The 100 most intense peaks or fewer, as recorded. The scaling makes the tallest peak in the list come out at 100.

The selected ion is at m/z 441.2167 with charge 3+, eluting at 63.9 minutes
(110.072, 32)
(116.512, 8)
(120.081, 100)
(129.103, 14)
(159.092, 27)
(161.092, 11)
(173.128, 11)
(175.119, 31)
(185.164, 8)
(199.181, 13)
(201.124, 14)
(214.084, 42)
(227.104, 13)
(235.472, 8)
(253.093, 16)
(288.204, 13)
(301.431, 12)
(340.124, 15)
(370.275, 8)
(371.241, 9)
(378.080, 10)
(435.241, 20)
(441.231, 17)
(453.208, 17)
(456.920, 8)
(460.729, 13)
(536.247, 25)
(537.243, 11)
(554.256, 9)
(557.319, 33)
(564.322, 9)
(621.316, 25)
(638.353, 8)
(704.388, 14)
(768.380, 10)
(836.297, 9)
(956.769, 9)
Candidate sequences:
* HDSLTFWM[Oxidation]IR - very strong
PTMs: oxidation on M8
Elemental formula: C60H88N16O16S
Calculated mass: 1320.6285 Da
Precursor error: -0.2 ppm
Backbone bonds with an ion: 8 of 9
Taxon: Danio rerio
Stretches of unproven order: H1-D2
Fragment ions:
175.119: y(1)
288.204: y(2)
435.241: y(3)
621.316: y(4)
768.380: y(5)
253.093: b(2)
340.124: b(3)
453.208: b(4)
227.104: b(4)++
554.256: b(5)
371.241: y(3)-CH4SO
557.319: y(4)-CH4SO
704.388: y(5)-CH4SO
536.247: b(5)-H2O
173.128: SL-CO internal
201.124: SL internal
110.072: immonium H
120.081: immonium F
159.092: immonium W

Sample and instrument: The sample was prepared from Danio rerio. Recorded for this sample: material: gastrointestinal tract. Proteins were digested with trypsin. Instrument and fragmentation method: Q Exactive HF, HCD.